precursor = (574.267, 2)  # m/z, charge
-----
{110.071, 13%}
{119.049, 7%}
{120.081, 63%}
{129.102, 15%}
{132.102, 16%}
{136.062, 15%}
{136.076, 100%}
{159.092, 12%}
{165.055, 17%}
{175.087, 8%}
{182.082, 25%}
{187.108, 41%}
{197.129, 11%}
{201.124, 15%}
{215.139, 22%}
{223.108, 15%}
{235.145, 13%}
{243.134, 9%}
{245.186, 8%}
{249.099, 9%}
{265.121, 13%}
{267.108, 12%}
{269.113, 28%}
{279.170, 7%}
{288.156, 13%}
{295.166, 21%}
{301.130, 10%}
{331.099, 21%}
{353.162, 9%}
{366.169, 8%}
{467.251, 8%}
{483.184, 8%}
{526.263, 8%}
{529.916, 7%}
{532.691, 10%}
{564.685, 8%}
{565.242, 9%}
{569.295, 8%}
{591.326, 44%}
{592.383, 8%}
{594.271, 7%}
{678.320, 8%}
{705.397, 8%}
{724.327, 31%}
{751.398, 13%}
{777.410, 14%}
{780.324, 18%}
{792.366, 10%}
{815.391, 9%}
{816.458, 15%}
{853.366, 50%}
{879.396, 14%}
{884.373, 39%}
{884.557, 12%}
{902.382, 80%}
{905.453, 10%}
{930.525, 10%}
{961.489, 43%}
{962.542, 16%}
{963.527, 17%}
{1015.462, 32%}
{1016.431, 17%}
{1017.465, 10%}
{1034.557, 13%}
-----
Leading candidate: EHTDIQEYI - 98%
PTMs: none
Elemental formula: C50H74N12O19
Backbone bonds with an ion: 5 of 8
Taxon: Homo sapiens
Residues the ladder does not order: E1-H2, T3-D4, I5-Q6
Annotation:
110.071 imm. H
132.102 y1
136.076 imm. Y
249.099 b2-H2O
267.108 b2
295.166 y2
483.184 b4
724.327 b6
853.366 b7
1016.431 b8

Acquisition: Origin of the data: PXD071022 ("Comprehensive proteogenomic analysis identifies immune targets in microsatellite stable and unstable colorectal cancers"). The sample originates from Homo sapiens. Recorded for this sample: material: primary tumor tissue (colon); clinical group: colorectal adenocarcinoma; extract: HLA class I peptides (W6/32 immunoprecipitation). Digestion enzyme: none used. Note that the instrument was Orbitrap Ascend.